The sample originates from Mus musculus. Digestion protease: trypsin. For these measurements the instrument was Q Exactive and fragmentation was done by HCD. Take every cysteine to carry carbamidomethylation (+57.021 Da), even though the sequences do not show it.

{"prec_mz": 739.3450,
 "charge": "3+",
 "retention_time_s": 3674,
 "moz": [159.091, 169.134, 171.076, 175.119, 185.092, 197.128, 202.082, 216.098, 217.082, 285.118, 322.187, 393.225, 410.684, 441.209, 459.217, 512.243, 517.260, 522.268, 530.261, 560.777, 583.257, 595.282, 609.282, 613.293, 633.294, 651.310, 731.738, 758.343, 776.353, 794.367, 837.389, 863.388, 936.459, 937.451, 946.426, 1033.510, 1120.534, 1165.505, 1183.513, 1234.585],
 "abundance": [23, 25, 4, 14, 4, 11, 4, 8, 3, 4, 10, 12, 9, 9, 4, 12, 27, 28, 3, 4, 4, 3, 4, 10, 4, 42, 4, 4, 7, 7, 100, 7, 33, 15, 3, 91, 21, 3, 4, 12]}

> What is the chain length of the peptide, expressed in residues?
Residue count: 18.

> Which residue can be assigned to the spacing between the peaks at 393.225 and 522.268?
The spacing comes out at 129.043. That corresponds to glutamate (E), residue mass 129.043.

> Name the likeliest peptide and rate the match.
#1 ESK[GG]ATYSTNSPVWEEAFR - 99%

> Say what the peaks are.
159.09 = W immonium, 169.13 = internal PV-CO, 175.12 = y1+, 185.09 = internal SP, 197.13 = internal PV, 202.08 = internal NS, 216.10 = internal TN, 217.08 = b2+, 322.19 = y2+, 393.23 = y3+, 410.68 = y6-NH3++, 441.21 = b7++, 459.22 = b3+, 512.24 = b4-H2O+, 517.26 = y8++, 522.27 = y4+, 530.26 = b4+, 560.78 = y9++, 583.26 = b10-H2O++, 609.28 = y10-NH3++, 613.29 = b5-H2O+, 633.29 = y5-H2O+, 651.31 = y5+, 776.35 = b6-H2O+, 794.37 = b6+, 837.39 = y6+, 863.39 = b7-H2O+, 936.46 = y7+, 1033.51 = y8+, 1120.53 = y9+, 1165.51 = b10-H2O+, 1183.51 = b10+, 1234.59 = y10+

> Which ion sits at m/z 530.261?
The peak at m/z 530.261 is assigned to b4+, which represents the first 4 residues (ESKA), charge 1+.

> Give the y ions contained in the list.
y1, y2, y3, y4, y5, y6, y7, y8, y9 and y10.

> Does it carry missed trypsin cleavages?
The peptide contains none.

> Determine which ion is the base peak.
m/z 837.389: y6+, the last 6 residues (WEEAFR), charge 1+.